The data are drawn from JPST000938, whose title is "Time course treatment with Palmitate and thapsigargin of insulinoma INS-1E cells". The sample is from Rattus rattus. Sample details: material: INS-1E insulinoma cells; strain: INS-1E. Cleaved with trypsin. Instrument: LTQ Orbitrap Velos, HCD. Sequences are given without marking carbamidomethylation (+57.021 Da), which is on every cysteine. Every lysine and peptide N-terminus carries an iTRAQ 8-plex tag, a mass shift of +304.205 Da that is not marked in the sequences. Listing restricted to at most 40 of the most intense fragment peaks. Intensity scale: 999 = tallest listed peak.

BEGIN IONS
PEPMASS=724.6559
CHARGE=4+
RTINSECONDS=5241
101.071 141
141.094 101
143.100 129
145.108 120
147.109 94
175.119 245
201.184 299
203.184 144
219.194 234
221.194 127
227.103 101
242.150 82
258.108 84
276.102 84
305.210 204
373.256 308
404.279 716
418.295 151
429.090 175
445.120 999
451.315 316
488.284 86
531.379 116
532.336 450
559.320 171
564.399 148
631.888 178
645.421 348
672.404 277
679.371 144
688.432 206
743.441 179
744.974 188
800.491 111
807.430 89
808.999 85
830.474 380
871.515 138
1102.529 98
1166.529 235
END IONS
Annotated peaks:
175.12  y1 +R
373.26  y3 +VV
488.28  y4 +D
559.32  y5 +A
672.40  y6 +L
743.44  y7 +A
830.47  y8 +S
631.89  y9^2+ +K
688.43  y10^2+ +L
744.97  y11^2+ +L
809.00  y12^2+ +Q
404.28  b1 +V
532.34  b2 +Q
679.37  b3 +M(ox)
807.43  b4 +Q
1166.53  b7 +EDD
800.49  y12-NH3^2+
1102.53  b7-CH4SO
242.15  int. IQ
258.11  int. QE
276.10  int. QM(ox)
101.07  Q immonium
305.21  cleaved tag
Proposed peptide: VQM(ox)QEDDIQLLKSALADVVR, probability 0.99
Modified residues: oxidation on M3 | Molecular formula: C111[13C]14H215N33[15N]2O40S | Precursor error: -1.8 ppm | Precursor neutral mass: 2894.594 Da